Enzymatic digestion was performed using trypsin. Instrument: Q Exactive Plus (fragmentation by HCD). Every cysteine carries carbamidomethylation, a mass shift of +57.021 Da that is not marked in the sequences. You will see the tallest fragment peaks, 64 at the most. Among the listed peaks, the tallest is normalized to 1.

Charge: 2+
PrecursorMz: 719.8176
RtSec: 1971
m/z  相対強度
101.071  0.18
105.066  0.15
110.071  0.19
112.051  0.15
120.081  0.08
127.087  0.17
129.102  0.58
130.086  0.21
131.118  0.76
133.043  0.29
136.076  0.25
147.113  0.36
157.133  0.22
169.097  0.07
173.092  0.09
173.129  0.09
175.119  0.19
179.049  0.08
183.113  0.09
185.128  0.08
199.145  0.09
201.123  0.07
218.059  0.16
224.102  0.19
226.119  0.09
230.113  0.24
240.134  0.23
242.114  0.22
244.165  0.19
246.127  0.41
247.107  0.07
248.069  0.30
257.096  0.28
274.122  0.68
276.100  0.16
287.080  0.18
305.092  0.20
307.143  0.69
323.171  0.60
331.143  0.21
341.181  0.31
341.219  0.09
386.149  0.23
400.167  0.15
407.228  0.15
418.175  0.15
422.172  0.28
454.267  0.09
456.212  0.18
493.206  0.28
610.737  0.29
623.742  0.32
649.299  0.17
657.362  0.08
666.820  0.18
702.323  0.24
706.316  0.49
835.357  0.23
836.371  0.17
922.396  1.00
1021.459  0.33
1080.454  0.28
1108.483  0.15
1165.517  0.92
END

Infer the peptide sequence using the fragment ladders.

The precursor m/z of 719.8176 at charge 2+ translates to a neutral mass of 1437.621 Da.

y ions read from the C-terminal end; the starting point is water plus a proton (19.018):
y1 147.113: +128.095 = K
y2 307.143: +160.030 = C(+57.02)
y3 422.172: +115.029 = D
y4 493.206: +71.034 = A
y ion 649.299: +156.093 = perhaps R, or G + V (order unknown)
y ion 706.316: +57.017 = G
y ion 835.357: +129.041 = E
y ion 922.396: +87.039 = S
y ion 1021.459: +99.063 = V
y ion 1108.483: +87.024 = S
y ion 1165.517: +57.034 = G
Between the last y ion and the whole peptide (MH+): 273.11 = perhaps C(+57.02) + L/I, or S + W (order unknown)

We read the b series from the N-terminus, starting from a proton (1.007):
b2 274.122: +273.115 = perhaps C(+57.02) + L/I, or S + W (order unknown)
b3 331.143: +57.021 = G
b4 418.175: +87.032 = S

Result: [gap 273.115]GSVSEG[gap 156.093]ADCK, incomplete where a mass is shown.

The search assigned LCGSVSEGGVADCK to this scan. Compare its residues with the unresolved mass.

- LC(+57.02): calculated 273.115, observed 273.115
- GV: calculated 156.090, observed 156.093
The whole peptide comes to 1437.623 Da, against 1437.621 measured.

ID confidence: 99%
Explained peaks: 129.102 [y1-H2O], 130.086 [y1-NH3], 133.043 [Imm-C(cam)], 147.113 [y1], 218.059 [CG internal], 246.127 [a2], 274.122 [b2], 287.080 [CGS-H2O internal], 305.092 [CGS internal], 307.143 [y2], 331.143 [b3], 400.167 [b4-H2O], 418.175 [b4], 422.172 [y3], 493.206 [y4], 649.299 [y6], 706.316 [y7], 835.357 [y8], 922.396 [y9], 1021.459 [y10], 1108.483 [y11], 1165.517 [y12]